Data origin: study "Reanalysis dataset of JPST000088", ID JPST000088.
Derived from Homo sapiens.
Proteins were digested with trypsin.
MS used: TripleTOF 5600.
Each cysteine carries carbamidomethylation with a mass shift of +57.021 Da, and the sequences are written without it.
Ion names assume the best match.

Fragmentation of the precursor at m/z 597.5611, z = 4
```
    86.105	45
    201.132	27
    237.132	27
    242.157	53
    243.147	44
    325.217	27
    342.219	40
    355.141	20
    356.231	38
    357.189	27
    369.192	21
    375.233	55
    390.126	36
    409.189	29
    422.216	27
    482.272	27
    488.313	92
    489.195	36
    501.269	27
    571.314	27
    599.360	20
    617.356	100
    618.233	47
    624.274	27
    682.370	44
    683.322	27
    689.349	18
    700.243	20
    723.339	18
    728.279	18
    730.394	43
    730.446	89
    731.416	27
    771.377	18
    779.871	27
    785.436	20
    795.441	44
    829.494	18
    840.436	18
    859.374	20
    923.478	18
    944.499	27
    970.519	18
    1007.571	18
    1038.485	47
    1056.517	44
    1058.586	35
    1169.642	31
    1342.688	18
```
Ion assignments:
375.233  y3 +LDK
488.313  y4 +L
617.356  y5 +E
730.446  y6 +L
829.494  y7 +V
1058.586  y9 +ND
944.499  y16^2
571.314  b5
1056.517  b9
779.871  b13^2
482.272  b4-18
683.322  b6-17
795.441  b7-18
923.478  b8-18
Plausible peptides:
- EKIEAELQDICNDVLELLDK (90%)
Mods: only the fixed ones
Elemental formula: C102H171N25O38S
Calculated monoisotopic mass: 2386.1938 Da
Matched intensity: 38%
Backbone bonds with an ion: 9 of 19
From protein: 14-3-3 protein beta/alpha (YWHAB, P31946)
Species: Homo sapiens
Measured neutral mass: 2386.215 Da
Residues whose order the peaks leave open: E1-E4, E6-D9, I10-C11, N12-D13, L18-K20